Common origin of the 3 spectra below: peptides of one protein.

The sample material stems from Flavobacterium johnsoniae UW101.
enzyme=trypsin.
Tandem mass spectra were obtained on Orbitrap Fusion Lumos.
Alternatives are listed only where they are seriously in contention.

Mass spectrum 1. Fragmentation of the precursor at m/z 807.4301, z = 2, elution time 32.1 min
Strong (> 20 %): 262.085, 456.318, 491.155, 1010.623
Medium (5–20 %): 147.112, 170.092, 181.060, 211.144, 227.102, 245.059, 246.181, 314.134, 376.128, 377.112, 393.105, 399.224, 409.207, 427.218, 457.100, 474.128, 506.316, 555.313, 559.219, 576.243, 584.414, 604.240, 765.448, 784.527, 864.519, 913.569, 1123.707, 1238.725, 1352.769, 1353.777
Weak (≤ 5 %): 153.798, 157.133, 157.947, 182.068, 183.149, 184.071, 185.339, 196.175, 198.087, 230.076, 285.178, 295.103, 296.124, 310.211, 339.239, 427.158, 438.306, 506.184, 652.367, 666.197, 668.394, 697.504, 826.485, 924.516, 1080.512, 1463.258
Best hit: NM[Oxidation]NDLPESIKPIVK
Confidence: very strong
Peak assignments: 147.112 [y1], 183.149 [int LP-CO], 198.087 [b2-CH4SO], 211.144 [int LP], 227.102 [int PE], 230.076 [int ND], 245.059 [b2-NH3], 246.181 [y2], 262.085 [b2], 296.124 [int PES-H2O], 310.211 [int PIV], 314.134 [int PES], 339.239 [int IKP], 376.128 [b3], 377.112 [int M[Oxidation]ND], 427.158 [b4-CH4SO], 427.218 [int LPES], 438.306 [y4-H2O], 456.318 [y4], 474.128 [b4-NH3], 491.155 [b4], 555.313 [int PESIK], 576.243 [a5], 584.414 [y5], 604.240 [b5], 652.367 [int PESIKP], 784.527 [y7], 913.569 [y8], 1010.623 [y9], 1123.707 [y10], 1238.725 [y11], 1352.769 [y12], 1353.777 [y12 M+1]

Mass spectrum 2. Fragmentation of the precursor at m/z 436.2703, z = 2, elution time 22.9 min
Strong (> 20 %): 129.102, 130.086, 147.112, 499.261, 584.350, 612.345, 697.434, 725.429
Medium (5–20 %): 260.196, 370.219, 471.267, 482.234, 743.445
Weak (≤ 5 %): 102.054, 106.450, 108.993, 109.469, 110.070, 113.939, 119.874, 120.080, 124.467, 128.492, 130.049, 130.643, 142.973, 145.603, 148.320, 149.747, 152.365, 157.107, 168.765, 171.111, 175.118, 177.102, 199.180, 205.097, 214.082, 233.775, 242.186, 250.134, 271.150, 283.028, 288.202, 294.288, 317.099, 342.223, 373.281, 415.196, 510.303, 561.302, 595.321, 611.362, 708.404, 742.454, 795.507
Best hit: RNVEILK
Confidence: very strong
Peak assignments: 102.054 [E immonium], 129.102 [y1-H2O], 130.086 [y1-NH3], 147.112 [y1], 242.186 [y2-H2O], 250.134 [b4++], 260.196 [y2], 271.150 [b2], 342.223 [a3], 370.219 [b3], 373.281 [y3], 471.267 [a4], 482.234 [b4-NH3], 499.261 [b4], 584.350 [a5], 595.321 [b5-NH3], 612.345 [b5], 697.434 [a6], 708.404 [b6-NH3], 725.429 [b6]

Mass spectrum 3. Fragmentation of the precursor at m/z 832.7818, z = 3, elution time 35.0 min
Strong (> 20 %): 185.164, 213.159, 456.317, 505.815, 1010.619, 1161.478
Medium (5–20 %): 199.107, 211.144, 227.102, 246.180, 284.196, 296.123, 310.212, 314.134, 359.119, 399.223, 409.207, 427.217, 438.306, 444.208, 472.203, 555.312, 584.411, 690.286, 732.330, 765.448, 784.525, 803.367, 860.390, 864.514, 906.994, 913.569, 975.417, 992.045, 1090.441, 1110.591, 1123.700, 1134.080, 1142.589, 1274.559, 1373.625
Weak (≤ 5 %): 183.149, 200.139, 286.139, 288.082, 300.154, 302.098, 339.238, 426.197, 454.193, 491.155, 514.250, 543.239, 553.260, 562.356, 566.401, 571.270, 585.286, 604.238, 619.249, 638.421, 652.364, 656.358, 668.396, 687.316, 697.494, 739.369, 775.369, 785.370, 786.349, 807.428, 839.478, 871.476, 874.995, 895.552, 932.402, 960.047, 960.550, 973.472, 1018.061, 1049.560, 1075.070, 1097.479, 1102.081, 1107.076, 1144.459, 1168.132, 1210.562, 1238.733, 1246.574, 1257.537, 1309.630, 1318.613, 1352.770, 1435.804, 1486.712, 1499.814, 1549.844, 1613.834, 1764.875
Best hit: VIADDGIAKNM[Oxidation]NDLPESIKPIVK
Confidence: very strong
Peak assignments: 183.149 [int LP-CO], 185.164 [a2], 199.107 [int PE-CO], 200.139 [int AK], 211.144 [int LP], 213.159 [b2], 227.102 [int PE], 246.180 [y2], 284.196 [b3], 286.139 [int DGI], 288.082 [int DDG], 296.123 [int PES-H2O], 300.154 [int IAD], 302.098 [int ADD], 310.212 [int PIV], 314.134 [int PES], 339.238 [int IKP], 359.119 [int ADDG], 399.223 [b4], 427.217 [int LPES], 438.306 [y4-H2O], 456.317 [y4], 491.155 [int NM[Oxidation]ND], 505.815 [y9++], 514.250 [b5], 553.260 [b6-H2O], 555.312 [int PESIK], 562.356 [y10++], 571.270 [b6], 584.411 [y5], 652.364 [int PESIKP], 687.316 [b13++], 697.494 [y6], 784.525 [y7], 807.428 [y14++], 839.478 [y15-CH4SO++], 871.476 [y15++], 874.995 [y16-CH4SO++], 895.552 [y8-H2O], 906.994 [y16++], 913.569 [y8], 960.047 [y18-CH4SO++], 960.550 [y18-CH4SO++ M+1], 992.045 [y18++], 1010.619 [y9], 1049.560 [y19++], 1075.070 [y20-CH4SO++], 1107.076 [y20++], 1110.591 [y21-CH4SO++], 1123.700 [y10], 1134.080 [y21-NH3++], 1142.589 [y21++], 1238.733 [y11], 1309.630 [b13-CH4SO], 1352.770 [y12], 1373.625 [b13], 1435.804 [y13-CH4SO], 1486.712 [b14], 1499.814 [y13], 1549.844 [y14-CH4SO]

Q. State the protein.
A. ATP synthase subunit alpha (atpA, A5FL34).

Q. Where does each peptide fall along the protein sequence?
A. VIADDGIAKNMNDLPESIKPIVK (311-333), NMNDLPESIKPIVK (320-333), RNVEILK (440-446).

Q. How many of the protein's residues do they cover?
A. Sequence coverage is 6% (30 of 525 residues).